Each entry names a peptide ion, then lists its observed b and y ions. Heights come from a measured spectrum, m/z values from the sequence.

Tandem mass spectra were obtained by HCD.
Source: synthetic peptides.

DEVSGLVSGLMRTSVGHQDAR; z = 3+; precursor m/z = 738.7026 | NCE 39
    ion 246.1561: 100 = y2
    ion 245.0768: 99 = b2
    ion 935.9813: 55 = y18++
    ion 175.1190: 38 = y1
    ion 757.8782: 29 = y14++
    ion 892.4652: 26 = y17++
    ion 807.4125: 21 = y15++
    ion 985.5154: 15 = y19++
    ion 683.3220: 12 = y6
    ion 970.4701: 12 = y9
    ion 344.1452: 10 = b3
    ion 714.3622: 10 = y13++
    ion 869.4224: 9 = y8
    ion 927.4623: 9 = b18++
    ion 863.9545: 8 = y16++
    ion 431.1772: 4 = b4
    ion 629.3094: 4 = y11++
    ion 181.0951: 3 = y3++
    ion 245.1244: 3 = y4++
    ion 361.1830: 3 = y3
    ion 626.3005: 3 = y5

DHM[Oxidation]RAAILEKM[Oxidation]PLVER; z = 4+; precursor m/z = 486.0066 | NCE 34
    ion 613.3668: 100 = y5
    ion 403.2299: 42 = y3
    ion 307.1870: 39 = y5++
    ion 175.1190: 24 = y1
    ion 253.0931: 21 = b2
    ion 349.6556: 20 = b6++
    ion 516.3140: 19 = y4
    ion 406.1976: 16 = b7++
    ion 462.7396: 10 = b8++
    ion 304.1616: 9 = y2
    ion 527.2609: 9 = b9++
    ion 380.7047: 7 = y6++
    ion 314.1370: 6 = b5++
    ion 591.3084: 6 = b10++
    ion 811.3879: 6 = b7
    ion 1053.5146: 6 = b9
    ion 698.3039: 5 = b6
    ion 278.6185: 4 = b4++
    ion 924.4720: 4 = b8
    ion 444.7522: 3 = y7++
    ion 565.8156: 3 = y9++
    ion 760.4022: 3 = y6
    ion 443.5532: 2 = b11+++
    ion 509.2735: 2 = y8++
    ion 563.6444: 2 = y14+++
    ion 475.9041: 1 = b12+++

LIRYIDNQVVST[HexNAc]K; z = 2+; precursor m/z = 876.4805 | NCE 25
    ion 774.4509: 100 = b6
    ion 1214.6892: 34 = b10
    ion 978.5102: 24 = y7
    ion 538.2719: 16 = y3
    ion 1115.6207: 16 = b9
    ion 508.7798: 11 = b8++
    ion 558.3140: 11 = b9++
    ion 147.1128: 9 = y1
    ion 1016.5524: 9 = b8
    ion 1301.7212: 9 = b11
    ion 607.8482: 7 = b10++
    ion 637.3403: 7 = y4
    ion 659.4239: 7 = b5
    ion 383.2765: 6 = b3
    ion 651.3643: 2 = b11++
    ion 888.4938: 2 = b7
    ion 736.4087: 1 = y5

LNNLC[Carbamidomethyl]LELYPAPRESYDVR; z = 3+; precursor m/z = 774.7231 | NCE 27
    ion 934.4540: 100 = y15++
    ion 274.1874: 84 = y2
    ion 854.4387: 47 = y14++
    ion 797.8966: 40 = y13++
    ion 342.1772: 34 = b3
    ion 228.1343: 31 = b2
    ion 1048.0175: 31 = y17++
    ion 990.9960: 28 = y16++
    ion 733.3754: 26 = y12++
    ion 595.3016: 21 = y10++
    ion 676.8333: 21 = y11++
    ion 455.2613: 9 = b4
    ion 175.1190: 6 = y1
    ion 1105.0389: 6 = y18++
    ion 615.2919: 3 = b5
    ion 511.2567: 2 = y8++
    ion 546.7753: 2 = y9++
    ion 639.3097: 2 = y5
    ion 728.3760: 2 = b6
    ion 857.4186: 1 = b7
    ion 970.5026: 1 = b8

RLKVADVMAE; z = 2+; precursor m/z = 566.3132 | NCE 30
    ion 219.0975: 100 = y2
    ion 913.5288: 71 = b8
    ion 683.4199: 62 = b6
    ion 782.4883: 53 = b7
    ion 391.7478: 50 = b7++
    ion 148.0604: 49 = y1
    ion 457.2680: 37 = b8++
    ion 350.1380: 25 = y3
    ion 342.2136: 22 = b6++
    ion 492.7866: 21 = b9++
    ion 568.3929: 21 = b5
    ion 984.5659: 14 = b9
    ion 497.3558: 13 = b4
    ion 398.2874: 9 = b3
    ion 270.1924: 7 = b2
    ion 449.2065: 3 = y4